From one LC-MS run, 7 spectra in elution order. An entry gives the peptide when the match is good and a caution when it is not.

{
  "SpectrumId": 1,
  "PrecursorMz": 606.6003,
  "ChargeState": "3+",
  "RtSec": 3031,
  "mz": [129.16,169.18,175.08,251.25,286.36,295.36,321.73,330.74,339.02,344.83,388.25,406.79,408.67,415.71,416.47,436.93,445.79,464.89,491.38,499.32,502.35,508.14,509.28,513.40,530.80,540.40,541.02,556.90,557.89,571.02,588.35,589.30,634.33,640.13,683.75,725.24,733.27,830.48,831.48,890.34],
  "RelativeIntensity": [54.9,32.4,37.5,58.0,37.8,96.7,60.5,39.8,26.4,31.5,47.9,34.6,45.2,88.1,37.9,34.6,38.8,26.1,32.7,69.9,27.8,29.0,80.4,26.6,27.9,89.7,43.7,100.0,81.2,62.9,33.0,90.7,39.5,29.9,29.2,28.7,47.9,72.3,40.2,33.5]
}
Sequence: LHHNSVSDPVKS(ph)EDSS - low, 50%; LHHNSVSDPVKSEDS(ph)S - low, 40%; LHHNSVSDPVKSEDSS(ph) - very low, 5%
Annotation (first sequence): 464.89 -> y8 2+, 251.25 -> b2, 388.25 -> b3, 502.35 -> b4, 589.30 -> b5, 295.36 -> b5 2+, 344.83 -> b6 2+, 890.34 -> b8, 445.79 -> b8 2+, 634.33 -> y6-H3PO4, 513.40 -> y9-H2O 2+

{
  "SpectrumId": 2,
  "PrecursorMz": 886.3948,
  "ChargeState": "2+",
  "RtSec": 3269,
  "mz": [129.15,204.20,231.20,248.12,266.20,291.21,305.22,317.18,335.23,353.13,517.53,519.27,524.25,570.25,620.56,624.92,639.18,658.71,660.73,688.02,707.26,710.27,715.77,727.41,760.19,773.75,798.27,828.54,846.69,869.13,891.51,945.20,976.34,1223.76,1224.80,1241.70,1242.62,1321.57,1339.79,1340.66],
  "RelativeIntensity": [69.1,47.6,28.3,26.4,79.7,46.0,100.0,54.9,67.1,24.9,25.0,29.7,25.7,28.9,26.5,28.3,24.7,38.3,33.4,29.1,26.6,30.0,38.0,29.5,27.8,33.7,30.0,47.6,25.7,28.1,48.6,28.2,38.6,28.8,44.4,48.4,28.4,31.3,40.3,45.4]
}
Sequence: KHS(ph)PPSS(ph)PSSTTTLGK - low, 50%; KHSPPS(ph)S(ph)PSSTTTLGK - very low, 35%; KHS(ph)PPS(ph)SPSSTTTLGK - very low, 10%
Annotation (first sequence): 204.20 -> y2, 317.18 -> y3, 519.27 -> y5, 620.56 -> y6, 707.26 -> y7, 891.51 -> y9, 1339.79 -> y13, 266.20 -> b2, 129.15 -> y1-H2O, 1241.70 -> y13-H3PO4, 248.12 -> b2-H2O, 335.23 -> b3-H3PO4, 524.25 -> y11-H3PO4 2+ or b9-H2O 2+

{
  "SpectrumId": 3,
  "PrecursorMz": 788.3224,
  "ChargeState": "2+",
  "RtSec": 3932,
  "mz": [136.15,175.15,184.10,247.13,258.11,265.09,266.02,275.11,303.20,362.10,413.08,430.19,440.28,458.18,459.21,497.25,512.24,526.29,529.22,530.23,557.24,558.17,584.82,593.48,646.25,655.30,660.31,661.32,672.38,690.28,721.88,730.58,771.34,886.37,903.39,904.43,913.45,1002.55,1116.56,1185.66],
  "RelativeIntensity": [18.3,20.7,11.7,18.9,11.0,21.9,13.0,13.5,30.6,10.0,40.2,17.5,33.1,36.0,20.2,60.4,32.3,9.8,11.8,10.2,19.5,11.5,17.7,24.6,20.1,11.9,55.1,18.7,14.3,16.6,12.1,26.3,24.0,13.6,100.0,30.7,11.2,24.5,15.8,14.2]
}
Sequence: EYS(ph)NVDQYGHQR - high, 99%
Modifications: phosphorylation on S3; Mass error: +9.6 ppm
Annotation: 175.15 -> y1, 303.20 -> y2, 440.28 -> y3, 497.25 -> y4, 660.31 -> y5, 903.39 -> y7, 1002.55 -> y8, 1116.56 -> y9, 886.37 -> y7-NH3, 1185.66 -> y10-H3PO4, 593.48 -> y10-H3PO4 2+, 275.11 -> b2-H2O, 362.10 -> b3-H3PO4, 557.24 -> b4-NH3, 655.30 -> b5-H2O, 690.28 -> b6-H3PO4, 265.09 -> a2, 771.34 -> y6-NH3 or b6-NH3, 136.15 -> Imm-Y, 661.32 -> y5 13C, 904.43 -> y7 13C

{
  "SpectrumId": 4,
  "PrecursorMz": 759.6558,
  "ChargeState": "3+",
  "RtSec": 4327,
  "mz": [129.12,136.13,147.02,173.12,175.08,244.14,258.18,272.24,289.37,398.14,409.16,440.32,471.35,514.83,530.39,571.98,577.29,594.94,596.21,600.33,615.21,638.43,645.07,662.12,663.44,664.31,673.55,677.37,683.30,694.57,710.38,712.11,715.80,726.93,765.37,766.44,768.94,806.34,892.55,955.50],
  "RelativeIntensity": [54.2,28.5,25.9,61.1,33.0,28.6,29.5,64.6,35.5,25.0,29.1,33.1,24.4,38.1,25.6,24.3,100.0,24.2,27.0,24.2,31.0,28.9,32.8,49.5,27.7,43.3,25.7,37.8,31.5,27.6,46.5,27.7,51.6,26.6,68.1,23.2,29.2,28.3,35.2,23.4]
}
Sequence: TRS(ph)LSSQS(ph)FDNETSPAHPR - very low, 20%; TRS(ph)LSS(ph)QSFDNETSPAHPR - very low, 15%; TRS(ph)LS(ph)SQSFDNETSPAHPR - very low, 15%; TRSLS(ph)SQS(ph)FDNETSPAHPR - very low, 10%
Annotation (first sequence): 175.08 -> y1, 272.24 -> y2, 409.16 -> y3, 577.29 -> y5, 289.37 -> y5 2+, 664.31 -> y6, 765.37 -> y7, 258.18 -> b2, 440.32 -> b4-H3PO4, 683.30 -> b11-H2O 2+, 726.93 -> prec-H3PO4 3+, 766.44 -> y7 13C

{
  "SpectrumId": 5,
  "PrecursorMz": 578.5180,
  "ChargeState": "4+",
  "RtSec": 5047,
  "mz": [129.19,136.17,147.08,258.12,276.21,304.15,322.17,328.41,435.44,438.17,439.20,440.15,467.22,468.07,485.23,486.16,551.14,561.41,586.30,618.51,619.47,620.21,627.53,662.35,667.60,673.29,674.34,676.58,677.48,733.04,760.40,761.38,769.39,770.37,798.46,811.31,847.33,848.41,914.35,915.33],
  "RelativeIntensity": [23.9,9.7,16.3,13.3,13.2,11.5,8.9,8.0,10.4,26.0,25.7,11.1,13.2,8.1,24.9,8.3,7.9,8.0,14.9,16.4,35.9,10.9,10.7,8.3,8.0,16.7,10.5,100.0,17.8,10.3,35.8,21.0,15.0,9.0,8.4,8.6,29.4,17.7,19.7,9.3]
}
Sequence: KGEST(ph)PPHPPENLSSSFYEK - medium, 65%; KGES(ph)TPPHPPENLSSSFYEK - very low, 35%
Annotation (first sequence): 147.08 -> y1, 276.21 -> y2, 439.20 -> y3, 586.30 -> y4, 673.29 -> y5, 760.40 -> y6, 847.33 -> y7, 914.35 -> b8, 619.47 -> b11 2+, 676.58 -> b12 2+, 733.04 -> b13 2+, 258.12 -> y2-H2O, 485.23 -> b5-H3PO4, 627.53 -> b12-H3PO4 2+, 136.17 -> Imm-Y, 486.16 -> b5-H3PO4 13C, 761.38 -> y6 13C, 848.41 -> y7 13C, 915.33 -> b8 13C

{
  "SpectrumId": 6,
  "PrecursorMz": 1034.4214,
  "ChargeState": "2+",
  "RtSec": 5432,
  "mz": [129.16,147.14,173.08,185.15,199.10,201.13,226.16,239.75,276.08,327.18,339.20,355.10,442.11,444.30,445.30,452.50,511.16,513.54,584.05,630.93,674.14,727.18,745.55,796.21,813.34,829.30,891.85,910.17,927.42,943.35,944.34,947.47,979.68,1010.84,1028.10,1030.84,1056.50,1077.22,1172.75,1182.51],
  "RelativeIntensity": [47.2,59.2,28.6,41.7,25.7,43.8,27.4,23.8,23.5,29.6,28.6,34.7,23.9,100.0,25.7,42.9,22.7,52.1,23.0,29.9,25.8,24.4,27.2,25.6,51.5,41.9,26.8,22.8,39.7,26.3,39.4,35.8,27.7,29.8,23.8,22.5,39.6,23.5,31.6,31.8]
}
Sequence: LSS(ph)SSEQDLNNSDS(ph)PSIK - very low, 30%; LSSSS(ph)EQDLNNSDS(ph)PSIK - very low, 25%; LSSS(ph)SEQDLNNSDS(ph)PSIK - very low, 25%
Annotation (first sequence): 147.14 -> y1, 444.30 -> y4, 813.34 -> y7, 927.42 -> y8, 201.13 -> b2, 129.16 -> y1-H2O, 829.30 -> y8-H3PO4, 943.35 -> y9-H3PO4, 1056.50 -> y10-H3PO4, 173.08 -> a2, 445.30 -> y4 13C

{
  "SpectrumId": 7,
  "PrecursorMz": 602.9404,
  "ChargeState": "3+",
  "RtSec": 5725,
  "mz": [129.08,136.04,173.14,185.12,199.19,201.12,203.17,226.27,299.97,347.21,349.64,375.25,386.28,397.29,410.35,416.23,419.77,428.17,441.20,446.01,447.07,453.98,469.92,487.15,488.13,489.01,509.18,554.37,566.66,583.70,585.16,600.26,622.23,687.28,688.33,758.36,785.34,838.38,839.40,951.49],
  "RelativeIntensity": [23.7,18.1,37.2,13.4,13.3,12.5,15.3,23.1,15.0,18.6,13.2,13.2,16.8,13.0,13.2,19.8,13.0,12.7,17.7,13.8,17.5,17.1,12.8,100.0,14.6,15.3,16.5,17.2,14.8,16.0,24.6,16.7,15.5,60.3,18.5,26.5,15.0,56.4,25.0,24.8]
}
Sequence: KNDTYTDLASIAS(ph)GRD - high, 99%
Modifications: phosphorylation on S13; Mass error: +8.9 ppm; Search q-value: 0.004
Annotation: 347.21 -> y3, 585.16 -> y5, 349.64 -> y6 2+, 785.34 -> y7, 622.23 -> b5, 838.38 -> b7, 951.49 -> b8, 416.23 -> y4-H3PO4, 487.15 -> y5-H3PO4, 600.26 -> y6-H3PO4, 687.28 -> y7-H3PO4, 758.36 -> y8-H3PO4, 441.20 -> b4-H2O, 419.77 -> b7 2+ or y8-H2O 2+, 136.04 -> Imm-Y, 488.13 -> y5-H3PO4 13C, 688.33 -> y7-H3PO4 13C, 839.40 -> b7 13C

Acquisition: Sample: Saccharomyces cerevisiae. The proteins were cleaved with trypsin. Spectrometer: Orbitrap Fusion Lumos. Fragment masses are of low resolution, good to about 0.5 m/z.